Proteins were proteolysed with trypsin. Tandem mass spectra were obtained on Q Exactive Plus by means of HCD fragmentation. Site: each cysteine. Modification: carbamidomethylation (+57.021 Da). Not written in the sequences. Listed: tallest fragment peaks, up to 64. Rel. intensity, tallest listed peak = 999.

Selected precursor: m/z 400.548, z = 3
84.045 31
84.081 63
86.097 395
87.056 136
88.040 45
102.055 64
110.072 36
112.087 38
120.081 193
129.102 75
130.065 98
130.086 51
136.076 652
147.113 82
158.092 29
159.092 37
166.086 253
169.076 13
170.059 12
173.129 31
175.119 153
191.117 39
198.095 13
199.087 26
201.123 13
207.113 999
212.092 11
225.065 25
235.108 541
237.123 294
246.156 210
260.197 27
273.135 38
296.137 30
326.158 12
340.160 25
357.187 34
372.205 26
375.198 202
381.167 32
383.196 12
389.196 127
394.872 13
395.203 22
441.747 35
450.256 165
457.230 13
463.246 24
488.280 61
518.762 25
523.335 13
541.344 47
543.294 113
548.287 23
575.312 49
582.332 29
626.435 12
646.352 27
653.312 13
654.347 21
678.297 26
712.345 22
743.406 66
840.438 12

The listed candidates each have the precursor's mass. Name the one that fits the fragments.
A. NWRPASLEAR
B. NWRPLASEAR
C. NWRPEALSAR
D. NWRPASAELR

Answer: A
Matches among the b and y ions: 12 for A, 9 for B, 8 for C and 10 for D.

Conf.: 0.99
Assignments:
84.045 → imm. E-H2O
86.097 → imm. L/I
87.056 → a1
102.055 → imm. E
112.087 → imm. R-NH3
158.092 → y1-NH3
159.092 → imm. W
175.119 → y1
246.156 → y2
273.135 → a2
357.187 → y3-H2O
372.205 → y7^2
375.198 → y3
394.872 → parent-NH3^3
441.747 → y8-NH3^2
450.256 → y8^2
457.230 → b3
488.280 → y4
543.294 → y9^2
575.312 → y5
646.352 → y6
712.345 → b6
743.406 → y7